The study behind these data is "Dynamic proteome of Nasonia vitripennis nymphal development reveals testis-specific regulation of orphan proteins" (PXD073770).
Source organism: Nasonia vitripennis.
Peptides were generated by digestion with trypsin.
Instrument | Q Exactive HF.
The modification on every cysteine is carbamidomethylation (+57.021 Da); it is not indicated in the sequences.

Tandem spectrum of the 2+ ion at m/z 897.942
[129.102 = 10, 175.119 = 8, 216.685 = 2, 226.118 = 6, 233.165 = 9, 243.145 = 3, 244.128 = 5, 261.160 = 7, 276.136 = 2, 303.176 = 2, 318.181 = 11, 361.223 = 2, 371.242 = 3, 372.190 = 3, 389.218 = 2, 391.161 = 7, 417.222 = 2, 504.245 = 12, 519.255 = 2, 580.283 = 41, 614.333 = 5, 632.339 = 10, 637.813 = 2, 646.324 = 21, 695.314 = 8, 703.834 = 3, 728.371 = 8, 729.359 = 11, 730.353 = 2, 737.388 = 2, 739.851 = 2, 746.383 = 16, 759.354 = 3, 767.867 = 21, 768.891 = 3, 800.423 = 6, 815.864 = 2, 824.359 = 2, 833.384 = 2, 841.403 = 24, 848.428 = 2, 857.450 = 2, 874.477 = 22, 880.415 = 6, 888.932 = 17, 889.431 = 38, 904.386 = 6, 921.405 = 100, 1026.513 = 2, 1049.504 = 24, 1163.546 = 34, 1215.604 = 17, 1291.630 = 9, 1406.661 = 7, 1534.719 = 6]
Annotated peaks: 175.12 y1 +R | 303.18 y3 +GA | 417.22 y4 +N | 580.28 y5 +Y | 695.31 y6 +D | 824.36 y7 +E | 921.41 y8 +P | 1049.50 y9 +K | 1163.55 y10 +N | 1291.63 y11 +K | 646.32 y11^2 | 1406.66 y12 +D | 703.83 y12^2 | 1534.72 y14 +GA | 767.87 y14^2 | 841.40 y15^2 +F | 261.16 b2 +IF | 318.18 b3 +G | 389.22 b4 +A | 504.25 b5 +D | 632.34 b6 +K | 746.38 b7 +N | 874.48 b8 +K | 1215.60 b11 +PED | 904.39 y8-NH3 | 637.81 y11-NH3^2 | 730.35 y13-H2O^2 | 759.35 y14-NH3^2 | 243.15 b2-H2O | 614.33 b6-H2O | 728.37 b7-H2O | 729.36 b7-NH3 | 857.45 b8-NH3 | 233.17 a2 | 361.22 a4 | 888.93 precursor-H2O^2 | 889.43 precursor-NH3^2 | 244.13 int DK | 276.14 int FGA | 371.24 int KNK | 372.19 int GADK | 391.16 int FGAD
Candidate peptides:
1. IFGADKNKPEDYNGAR (confidence 99%)
Mods: none
Elemental formula: C78H119N23O26
Matched intensity: 92%
Cleavages seen: 14 of 15
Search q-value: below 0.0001
Residues whose order the peaks leave open: G14-A15